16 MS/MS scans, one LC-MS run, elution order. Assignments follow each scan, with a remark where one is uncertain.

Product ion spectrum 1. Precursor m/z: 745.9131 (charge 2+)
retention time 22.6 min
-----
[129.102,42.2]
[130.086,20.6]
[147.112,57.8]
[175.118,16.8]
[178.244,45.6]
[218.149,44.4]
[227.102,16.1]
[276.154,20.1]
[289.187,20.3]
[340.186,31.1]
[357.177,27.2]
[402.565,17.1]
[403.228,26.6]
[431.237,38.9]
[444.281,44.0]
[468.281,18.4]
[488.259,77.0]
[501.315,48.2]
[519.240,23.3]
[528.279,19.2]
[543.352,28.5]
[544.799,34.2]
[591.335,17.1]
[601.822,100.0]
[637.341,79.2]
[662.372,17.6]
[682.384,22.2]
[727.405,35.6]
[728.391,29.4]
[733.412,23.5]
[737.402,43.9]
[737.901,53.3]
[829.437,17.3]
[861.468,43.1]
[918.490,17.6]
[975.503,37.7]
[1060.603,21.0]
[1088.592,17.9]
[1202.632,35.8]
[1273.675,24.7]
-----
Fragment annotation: -
Best candidate: none found

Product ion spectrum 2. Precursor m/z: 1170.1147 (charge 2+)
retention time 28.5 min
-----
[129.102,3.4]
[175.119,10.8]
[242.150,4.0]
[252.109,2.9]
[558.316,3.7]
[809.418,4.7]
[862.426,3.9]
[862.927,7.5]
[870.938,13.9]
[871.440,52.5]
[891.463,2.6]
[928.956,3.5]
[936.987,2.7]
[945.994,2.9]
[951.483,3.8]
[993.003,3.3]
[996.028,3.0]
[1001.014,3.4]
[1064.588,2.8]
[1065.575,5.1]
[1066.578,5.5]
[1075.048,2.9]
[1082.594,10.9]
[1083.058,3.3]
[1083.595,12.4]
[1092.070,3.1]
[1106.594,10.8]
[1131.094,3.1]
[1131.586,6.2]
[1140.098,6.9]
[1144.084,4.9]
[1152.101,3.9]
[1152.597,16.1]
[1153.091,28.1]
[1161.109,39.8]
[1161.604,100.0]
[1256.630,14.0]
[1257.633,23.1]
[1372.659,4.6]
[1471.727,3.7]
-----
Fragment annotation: 175.119 is y1 +R | 558.316 is y4 +HVF | 809.418 is y6 +HN | 1256.630 is y10 | 870.938 is y14^2 | 242.150 is b2 +QL | 1082.594 is b9 | 891.463 is y7-NH3 | 862.426 is y14-NH3^2 | 1064.588 is b9-H2O | 1065.575 is b9-NH3 | 1161.109 is precursor-NH3^2 | 862.927 is y14-NH3^2 isotope | 871.440 is y14^2 isotope | 1066.578 is b9-NH3 isotope | 1083.595 is b9 isotope | 1161.604 is precursor-NH3^2 isotope | 1257.633 is y10 isotope
Best candidate: QLLKDNRVDANYVHNHVFR isolated at M+1
Assignment confidence: 0.90

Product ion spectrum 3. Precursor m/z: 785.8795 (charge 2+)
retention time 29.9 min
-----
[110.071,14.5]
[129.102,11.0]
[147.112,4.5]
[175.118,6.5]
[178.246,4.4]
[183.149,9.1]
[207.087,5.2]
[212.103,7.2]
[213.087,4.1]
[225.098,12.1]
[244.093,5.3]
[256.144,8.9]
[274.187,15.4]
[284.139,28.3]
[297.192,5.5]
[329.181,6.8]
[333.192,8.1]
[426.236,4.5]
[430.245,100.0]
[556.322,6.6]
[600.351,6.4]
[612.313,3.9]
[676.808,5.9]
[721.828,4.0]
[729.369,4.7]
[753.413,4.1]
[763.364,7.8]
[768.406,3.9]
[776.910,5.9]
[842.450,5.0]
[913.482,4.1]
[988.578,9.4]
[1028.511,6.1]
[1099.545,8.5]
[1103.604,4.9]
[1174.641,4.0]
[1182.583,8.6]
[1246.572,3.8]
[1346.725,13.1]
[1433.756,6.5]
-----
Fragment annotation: 147.112 is y1 +K | 842.450 is y7 | 913.482 is y8 +A | 1028.511 is y9 +D | 1099.545 is y10 +A | 1246.572 is y11 +M(ox) | 212.103 is b3 +GGP | 129.102 is y1-H2O | 1182.583 is y11-CH4SO
Best candidate: GGPIM(ox)ADAYAM(diox)LGKK
Assignment confidence: 0.40

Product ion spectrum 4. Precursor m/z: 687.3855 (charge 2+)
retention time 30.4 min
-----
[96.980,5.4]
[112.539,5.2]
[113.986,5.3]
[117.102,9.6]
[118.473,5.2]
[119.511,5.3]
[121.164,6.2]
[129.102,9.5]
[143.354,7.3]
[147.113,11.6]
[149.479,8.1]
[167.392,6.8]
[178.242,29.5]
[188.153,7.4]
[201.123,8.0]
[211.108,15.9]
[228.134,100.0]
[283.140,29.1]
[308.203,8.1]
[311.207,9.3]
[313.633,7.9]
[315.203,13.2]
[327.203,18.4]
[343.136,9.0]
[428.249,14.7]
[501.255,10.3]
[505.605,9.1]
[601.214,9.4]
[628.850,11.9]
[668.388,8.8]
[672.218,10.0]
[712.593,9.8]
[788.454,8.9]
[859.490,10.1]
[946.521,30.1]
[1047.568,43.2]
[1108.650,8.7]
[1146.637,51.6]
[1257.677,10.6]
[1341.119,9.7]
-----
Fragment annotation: 147.113 is y1 +K | 788.454 is y7 | 859.490 is y8 +A | 946.521 is y9 +S | 1047.568 is y10 +T | 1146.637 is y11 +V | 228.134 is b2 +VQ | 327.203 is b3 +V | 428.249 is b4 +T | 129.102 is y1-H2O | 1257.677 is y12-NH3 | 628.850 is y12-H2O^2 | 211.108 is b2-NH3 | 201.123 is int(VT)
Best candidate: VQVTSAVDALKN(deam)K
Assignment confidence: 0.85

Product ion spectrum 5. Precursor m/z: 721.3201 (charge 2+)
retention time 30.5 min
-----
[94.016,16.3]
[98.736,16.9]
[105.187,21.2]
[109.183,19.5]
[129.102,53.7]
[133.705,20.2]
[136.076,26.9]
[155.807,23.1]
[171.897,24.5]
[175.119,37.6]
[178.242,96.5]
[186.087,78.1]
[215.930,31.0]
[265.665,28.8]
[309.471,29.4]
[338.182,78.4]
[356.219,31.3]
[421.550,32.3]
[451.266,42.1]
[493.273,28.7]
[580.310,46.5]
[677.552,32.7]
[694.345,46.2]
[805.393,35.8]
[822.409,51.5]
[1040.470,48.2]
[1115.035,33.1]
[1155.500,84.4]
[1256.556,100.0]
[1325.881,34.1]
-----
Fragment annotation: 175.119 is y1 +R | 338.182 is y2 +Y | 451.266 is y3 +I | 580.310 is y4 +E | 694.345 is y5 +N | 822.409 is y6 +Q | 1040.470 is y7 +W(diox) | 1155.500 is y8 +D | 1256.556 is y9 +T | 186.087 is b2 +AN | 805.393 is y6-NH3 | 136.076 is immonium Y
Best candidate: ANTDW(diox)QNEIYR
Assignment confidence: 0.90

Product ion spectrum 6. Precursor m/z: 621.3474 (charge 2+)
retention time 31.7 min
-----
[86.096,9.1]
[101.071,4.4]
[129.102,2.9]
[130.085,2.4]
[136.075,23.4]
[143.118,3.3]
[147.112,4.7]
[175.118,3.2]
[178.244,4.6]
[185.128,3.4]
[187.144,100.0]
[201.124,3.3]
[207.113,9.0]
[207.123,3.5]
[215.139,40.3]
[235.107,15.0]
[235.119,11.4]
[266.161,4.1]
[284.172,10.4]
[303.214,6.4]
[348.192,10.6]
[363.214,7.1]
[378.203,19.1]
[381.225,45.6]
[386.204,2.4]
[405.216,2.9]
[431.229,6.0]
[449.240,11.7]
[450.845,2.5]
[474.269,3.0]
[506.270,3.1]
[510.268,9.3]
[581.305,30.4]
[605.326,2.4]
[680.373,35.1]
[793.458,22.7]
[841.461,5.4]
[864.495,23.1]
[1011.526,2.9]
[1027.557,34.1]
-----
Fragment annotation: -
Best candidate: no reliable match

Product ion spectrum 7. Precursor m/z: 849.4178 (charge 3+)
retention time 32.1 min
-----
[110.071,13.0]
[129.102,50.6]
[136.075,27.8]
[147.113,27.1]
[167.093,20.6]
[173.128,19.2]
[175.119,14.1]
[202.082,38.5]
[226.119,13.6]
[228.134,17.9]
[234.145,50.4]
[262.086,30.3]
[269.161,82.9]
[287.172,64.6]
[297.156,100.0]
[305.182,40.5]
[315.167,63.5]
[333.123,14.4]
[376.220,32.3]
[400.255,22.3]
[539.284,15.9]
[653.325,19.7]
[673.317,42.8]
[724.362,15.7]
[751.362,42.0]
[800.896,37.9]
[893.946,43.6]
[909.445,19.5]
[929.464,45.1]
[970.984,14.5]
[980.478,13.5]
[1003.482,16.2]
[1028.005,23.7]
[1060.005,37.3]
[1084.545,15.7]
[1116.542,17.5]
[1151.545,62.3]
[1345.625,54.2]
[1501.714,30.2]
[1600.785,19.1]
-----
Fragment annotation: 147.113 is y1 +K | 234.145 is y2 +S | 305.182 is y3 +A | 376.220 is y4 +A | 539.284 is y5 +Y | 653.325 is y6 +N | 724.362 is y7 +A | 909.445 is y9 +GQ | 980.478 is y10 +A | 1151.545 is y12 +GN | 1345.625 is y13 +H(cam) | 673.317 is y13^2 | 1501.714 is y15 +GV | 751.362 is y15^2 | 1600.785 is y16 +V | 800.896 is y16^2 | 893.946 is y18^2 +SV | 929.464 is y19^2 +A | 1060.005 is y21^2 +NM(ox) | 1116.542 is y22^2 +I | 202.082 is b3 +GGS | 315.167 is b4 +I | 129.102 is y1-H2O | 287.172 is y3-H2O | 1028.005 is y21-CH4SO^2 | 297.156 is b4-H2O | 1084.545 is b12-H2O | 228.134 is int(IN) | 262.086 is int(NM(ox)) | 333.123 is int(NM(ox)A) | 110.071 is immonium H | 136.075 is immonium Y
Best candidate: GGSIINM(ox)ASVVGVH(cam)GNAGQANYAASK
Assignment confidence: 0.75

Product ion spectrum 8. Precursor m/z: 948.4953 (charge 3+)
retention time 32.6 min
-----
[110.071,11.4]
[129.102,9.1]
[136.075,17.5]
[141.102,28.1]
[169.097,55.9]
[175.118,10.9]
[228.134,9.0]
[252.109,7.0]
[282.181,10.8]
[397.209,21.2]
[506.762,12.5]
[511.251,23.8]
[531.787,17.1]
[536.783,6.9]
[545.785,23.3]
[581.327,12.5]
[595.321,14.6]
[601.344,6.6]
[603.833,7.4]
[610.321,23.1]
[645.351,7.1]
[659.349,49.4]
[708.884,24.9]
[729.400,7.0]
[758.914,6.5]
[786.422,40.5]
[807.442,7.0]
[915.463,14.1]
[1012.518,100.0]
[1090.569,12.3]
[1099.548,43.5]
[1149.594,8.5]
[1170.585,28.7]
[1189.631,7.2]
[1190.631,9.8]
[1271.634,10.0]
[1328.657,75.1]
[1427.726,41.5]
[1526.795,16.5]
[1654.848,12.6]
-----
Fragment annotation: 175.118 is y1 +R | 601.344 is y5 | 729.400 is y7 +GA | 786.422 is y8 +G | 915.463 is y9 +E | 1012.518 is y10 +P | 506.762 is y10^2 | 1099.548 is y11 +S | 1170.585 is y12 +A | 1271.634 is y13 +T | 1328.657 is y14 +G | 1427.726 is y15 +V | 1526.795 is y16 +V | 1654.848 is y17 +Q | 169.097 is b2 +(+26)-AA | 282.181 is b3 +L | 397.209 is b4 +D | 511.251 is b5 +N | 610.321 is b6 +V | 1090.569 is b11 | 545.785 is b11^2 | 1189.631 is b12 +V | 595.321 is b12^2 | 659.349 is b13^2 +Q | 708.884 is b14^2 +V | 536.783 is b11-H2O^2 | 141.102 is a2 | 228.134 is int(VQ) | 110.071 is immonium H | 1190.631 is b12 isotope
Best candidate: (+26)-AALDNVKAGSHVQVVGTASPEGGAALNQR
Assignment confidence: 0.90

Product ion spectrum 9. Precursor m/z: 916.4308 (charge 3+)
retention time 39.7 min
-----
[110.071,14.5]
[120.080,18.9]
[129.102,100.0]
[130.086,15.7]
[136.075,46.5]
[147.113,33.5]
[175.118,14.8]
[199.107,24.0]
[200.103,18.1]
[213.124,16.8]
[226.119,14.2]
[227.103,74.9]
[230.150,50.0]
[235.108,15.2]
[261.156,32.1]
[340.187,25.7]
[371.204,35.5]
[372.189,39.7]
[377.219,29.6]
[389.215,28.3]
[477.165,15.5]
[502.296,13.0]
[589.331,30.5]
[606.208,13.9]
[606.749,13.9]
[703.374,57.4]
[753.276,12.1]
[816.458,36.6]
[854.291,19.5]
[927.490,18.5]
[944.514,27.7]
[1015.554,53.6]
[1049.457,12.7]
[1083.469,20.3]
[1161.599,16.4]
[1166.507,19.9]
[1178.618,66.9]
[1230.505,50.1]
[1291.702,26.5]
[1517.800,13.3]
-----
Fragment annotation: 147.113 is y1 +K | 261.156 is y2 +N | 389.215 is y3 +Q | 502.296 is y4 +I | 589.331 is y5 +S | 703.374 is y6 +N | 816.458 is y7 +L | 944.514 is y8 +Q | 1015.554 is y9 +A | 1178.618 is y10 +Y | 1291.702 is y11 +I | 1517.800 is y13 +PE | 230.150 is b2 +TK | 377.219 is b3 +F | 1083.469 is b9 | 1230.505 is b10 +M(ox) | 129.102 is y1-H2O | 130.086 is y1-NH3 | 371.204 is y3-H2O | 372.189 is y3-NH3 | 927.490 is y8-NH3 | 1161.599 is y10-NH3 | 213.124 is b2-NH3 | 1166.507 is b10-CH4SO | 606.749 is b10-H2O^2 | 199.107 is int(PE-CO) | 200.103 is int(AQ) | 227.103 is int(PE) | 235.108 is int(YA) | 340.187 is int(PEI) | 477.165 is int(PSM(diox)E) | 606.208 is int(PSM(diox)EE) | 120.080 is immonium F | 136.075 is immonium Y
Best candidate: TKFPSM(diox)EETM(ox)PEIYAQLNSIQNK
Assignment confidence: 0.85

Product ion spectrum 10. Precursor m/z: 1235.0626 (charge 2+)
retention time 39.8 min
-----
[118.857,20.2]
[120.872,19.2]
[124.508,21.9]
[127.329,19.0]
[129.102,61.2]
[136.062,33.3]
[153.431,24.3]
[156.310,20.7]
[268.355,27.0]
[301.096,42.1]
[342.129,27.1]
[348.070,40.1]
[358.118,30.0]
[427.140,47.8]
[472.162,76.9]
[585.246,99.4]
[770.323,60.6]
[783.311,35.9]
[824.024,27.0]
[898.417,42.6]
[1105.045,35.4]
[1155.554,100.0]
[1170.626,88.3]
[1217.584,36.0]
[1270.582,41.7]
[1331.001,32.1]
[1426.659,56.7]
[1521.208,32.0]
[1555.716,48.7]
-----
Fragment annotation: 770.323 is y6 | 898.417 is y7 +K | 1155.554 is y10 +GTV | 1270.582 is y11 +D | 1426.659 is y13 +GV | 1555.716 is y14 +E | 301.096 is b2 +(+26)-NC(cam) | 358.118 is b3 +G | 472.162 is b4 +N | 585.246 is b5 +L | 129.102 is y1-H2O | 783.311 is b7-H2O
Best candidate: (+26)-NC(cam)GNLSEIEGVDGTVKYDDETK
Assignment confidence: 0.40

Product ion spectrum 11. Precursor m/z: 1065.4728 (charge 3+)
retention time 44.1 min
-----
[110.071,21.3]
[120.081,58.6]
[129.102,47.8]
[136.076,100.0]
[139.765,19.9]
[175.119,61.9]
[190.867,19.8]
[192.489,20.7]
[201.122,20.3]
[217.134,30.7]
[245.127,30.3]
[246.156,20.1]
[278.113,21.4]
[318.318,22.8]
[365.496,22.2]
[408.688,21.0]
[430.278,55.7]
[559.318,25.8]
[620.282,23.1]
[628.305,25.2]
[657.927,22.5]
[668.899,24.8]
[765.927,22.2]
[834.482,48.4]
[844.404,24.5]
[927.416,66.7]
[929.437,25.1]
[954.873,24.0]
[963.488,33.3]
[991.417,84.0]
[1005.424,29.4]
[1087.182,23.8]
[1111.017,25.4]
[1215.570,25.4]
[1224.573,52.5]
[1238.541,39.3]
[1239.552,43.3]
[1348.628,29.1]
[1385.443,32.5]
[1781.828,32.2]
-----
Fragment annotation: 175.119 is y1 +R | 246.156 is y2 +A | 430.278 is y4 +AL | 559.318 is y5 +E | 834.482 is y7 +FK | 1224.573 is y10 +C(cam)DD | 628.305 is b5 | 201.122 is a2 | 120.081 is immonium F | 136.076 is immonium Y
Best candidate: IDRNETMDPFYGTSN(deam)DIC(cam)DDFKEALAR
Assignment confidence: 0.80

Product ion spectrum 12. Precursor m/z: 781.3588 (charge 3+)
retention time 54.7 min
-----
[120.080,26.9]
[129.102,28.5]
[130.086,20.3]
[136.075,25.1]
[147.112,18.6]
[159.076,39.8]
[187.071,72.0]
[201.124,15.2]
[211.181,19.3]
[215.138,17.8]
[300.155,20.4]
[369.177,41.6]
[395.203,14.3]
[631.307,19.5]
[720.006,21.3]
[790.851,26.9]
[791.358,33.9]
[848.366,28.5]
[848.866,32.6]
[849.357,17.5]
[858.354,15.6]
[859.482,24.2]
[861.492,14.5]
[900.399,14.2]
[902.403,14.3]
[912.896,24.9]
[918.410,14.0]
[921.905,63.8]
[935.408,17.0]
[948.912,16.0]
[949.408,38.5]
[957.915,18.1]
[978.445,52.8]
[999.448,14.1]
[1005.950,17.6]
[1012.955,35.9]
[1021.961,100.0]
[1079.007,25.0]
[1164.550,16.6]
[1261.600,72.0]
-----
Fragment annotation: 147.112 is y1 +K | 848.366 is y15^2 | 921.905 is y16^2 +F | 978.445 is y17^2 +I | 1021.961 is y18^2 +S | 187.071 is b2 +DA | 300.155 is b3 +L | 129.102 is y1-H2O | 130.086 is y1-NH3 | 912.896 is y16-H2O^2 | 1012.955 is y18-H2O^2 | 369.177 is b4-H2O | 159.076 is a2 | 201.124 is int(LS) | 215.138 is int(IT) | 120.080 is immonium F | 136.075 is immonium Y | 848.866 is y15^2 isotope
Best candidate: DALSIFDQAASFSQGNITYQK with a calcium ion in place of two protons (+37.947 Da) (unlocalised)
Assignment confidence: 0.40

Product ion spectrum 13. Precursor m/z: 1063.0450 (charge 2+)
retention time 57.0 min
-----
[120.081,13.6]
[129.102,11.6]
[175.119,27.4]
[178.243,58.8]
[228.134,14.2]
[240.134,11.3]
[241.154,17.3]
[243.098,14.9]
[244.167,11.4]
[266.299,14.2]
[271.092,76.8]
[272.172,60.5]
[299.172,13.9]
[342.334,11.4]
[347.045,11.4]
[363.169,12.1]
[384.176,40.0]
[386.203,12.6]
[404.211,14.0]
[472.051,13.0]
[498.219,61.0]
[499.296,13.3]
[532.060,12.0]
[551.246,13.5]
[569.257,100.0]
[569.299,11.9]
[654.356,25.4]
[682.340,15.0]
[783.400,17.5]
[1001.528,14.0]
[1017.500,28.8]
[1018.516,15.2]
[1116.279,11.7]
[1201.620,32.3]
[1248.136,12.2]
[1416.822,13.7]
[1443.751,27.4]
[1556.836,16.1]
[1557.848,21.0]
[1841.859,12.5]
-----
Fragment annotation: 404.211 is y3 +QEK | 654.356 is y5 +HL | 783.400 is y6 +E | 1017.500 is y8 +AY | 1201.620 is y10 +AL | 1443.751 is y12 +EI | 1556.836 is y13 +I | 271.092 is b2 +(+26)-ED | 384.176 is b3 +L | 498.219 is b4 +N | 569.257 is b5 +A | 682.340 is b6 +I | 129.102 is y1-H2O | 386.203 is y3-H2O | 551.246 is b5-H2O | 243.098 is a2 | 228.134 is int(LN) | 299.172 is int(LNA) | 1557.848 is y13 isotope
Best candidate: (+26)-EDLNAIEIALAYEHLQEK
Assignment confidence: 0.90

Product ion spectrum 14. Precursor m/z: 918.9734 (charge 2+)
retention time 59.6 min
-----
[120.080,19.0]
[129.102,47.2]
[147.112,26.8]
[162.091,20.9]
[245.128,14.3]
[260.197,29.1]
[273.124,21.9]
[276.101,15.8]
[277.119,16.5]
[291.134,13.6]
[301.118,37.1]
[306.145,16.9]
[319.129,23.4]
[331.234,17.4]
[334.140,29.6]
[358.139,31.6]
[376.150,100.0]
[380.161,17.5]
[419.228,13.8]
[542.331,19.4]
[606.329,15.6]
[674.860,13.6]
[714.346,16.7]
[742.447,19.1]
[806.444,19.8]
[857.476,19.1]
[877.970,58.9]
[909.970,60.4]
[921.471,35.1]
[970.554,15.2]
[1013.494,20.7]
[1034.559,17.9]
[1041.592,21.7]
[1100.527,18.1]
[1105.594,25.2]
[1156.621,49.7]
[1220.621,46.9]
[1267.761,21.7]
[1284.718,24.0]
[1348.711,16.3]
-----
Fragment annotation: 147.112 is y1 +K | 260.197 is y2 +I | 331.234 is y3 +A | 606.329 is y5 +M(ox)Q | 806.444 is y7 +SI | 921.471 is y8 +D | 1034.559 is y9 +L | 1105.594 is y10 +A | 1220.621 is y11 +D | 1348.711 is y12 +K | 674.860 is y12^2 | 319.129 is b2 +(ac)-FE | 376.150 is b3 +G | 129.102 is y1-H2O | 542.331 is y5-CH4SO | 742.447 is y7-CH4SO | 857.476 is y8-CH4SO | 970.554 is y9-CH4SO | 1041.592 is y10-CH4SO | 1156.621 is y11-CH4SO | 1284.718 is y12-CH4SO | 301.118 is b2-H2O | 358.139 is b3-H2O | 714.346 is b6-H2O | 1013.494 is b9-H2O | 1100.527 is b10-H2O | 162.091 is a1 | 291.134 is a2 | 909.970 is precursor-H2O^2 | 276.101 is int(M(ox)Q) | 120.080 is immonium F
Best candidate: (ac)-FEGIKDALDSIM(ox)QAIK
Assignment confidence: 0.85

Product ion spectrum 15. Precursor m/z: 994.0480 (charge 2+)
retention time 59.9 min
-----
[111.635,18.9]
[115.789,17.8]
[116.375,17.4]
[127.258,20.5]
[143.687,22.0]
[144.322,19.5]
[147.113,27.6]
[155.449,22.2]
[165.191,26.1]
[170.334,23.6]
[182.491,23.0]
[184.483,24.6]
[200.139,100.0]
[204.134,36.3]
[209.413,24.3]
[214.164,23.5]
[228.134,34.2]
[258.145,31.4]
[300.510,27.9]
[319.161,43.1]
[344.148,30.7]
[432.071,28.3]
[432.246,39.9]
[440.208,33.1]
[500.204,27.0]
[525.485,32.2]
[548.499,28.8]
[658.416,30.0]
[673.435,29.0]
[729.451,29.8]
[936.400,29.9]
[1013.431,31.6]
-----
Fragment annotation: 147.113 is y1 +K | 204.134 is y2 +G | 319.161 is y3 +N(deam) | 432.246 is y4 +I | 658.416 is y6 +LL | 729.451 is y7 +A | 228.134 is b2 +NI | 200.139 is a2
Best candidate: NIQNADNLYLVALLIN(deam)GK
Assignment confidence: 0.85

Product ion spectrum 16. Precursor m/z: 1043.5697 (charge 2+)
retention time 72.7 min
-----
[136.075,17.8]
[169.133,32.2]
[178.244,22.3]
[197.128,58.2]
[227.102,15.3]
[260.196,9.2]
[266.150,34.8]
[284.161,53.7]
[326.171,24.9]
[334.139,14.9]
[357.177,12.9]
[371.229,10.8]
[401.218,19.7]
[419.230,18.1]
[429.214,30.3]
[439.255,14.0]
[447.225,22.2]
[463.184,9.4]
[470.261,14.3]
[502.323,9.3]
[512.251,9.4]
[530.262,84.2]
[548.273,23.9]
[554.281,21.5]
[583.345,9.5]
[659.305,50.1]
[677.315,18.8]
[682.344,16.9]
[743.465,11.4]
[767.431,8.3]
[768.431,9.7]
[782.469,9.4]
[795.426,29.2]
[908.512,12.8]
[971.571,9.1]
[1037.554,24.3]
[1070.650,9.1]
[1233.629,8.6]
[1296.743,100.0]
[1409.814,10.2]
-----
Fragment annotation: 260.196 is y2 +IK | 502.323 is y4 +LE | 743.465 is y6 +QL | 971.571 is y8 +ID | 1070.650 is y9 +V | 1296.743 is y11 +PE | 1409.814 is y12 +I | 197.128 is b2 +(+26)-VA | 284.161 is b3 +S | 447.225 is b4 +Y | 548.273 is b5 +T | 677.315 is b6 +E | 371.229 is y3-H2O | 266.150 is b3-H2O | 429.214 is b4-H2O | 530.262 is b5-H2O | 659.305 is b6-H2O | 169.133 is a2 | 419.230 is a4 | 227.102 is int(PE) | 326.171 is int(PEV) | 357.177 is int(IDQ) | 439.255 is int(IPEV) | 470.261 is int(IDQL) | 554.281 is int(PEVID) | 682.344 is int(PEVIDQ) | 136.075 is immonium Y
Best candidate: (+26)-VASYTEIPEVIDQLLEIK
Assignment confidence: 0.90

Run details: The biological source of the sample is Prevotella intermedia ATCC 25611 = DSM 20706. For digestion, trypsin was used. Data acquired on Orbitrap Fusion Lumos.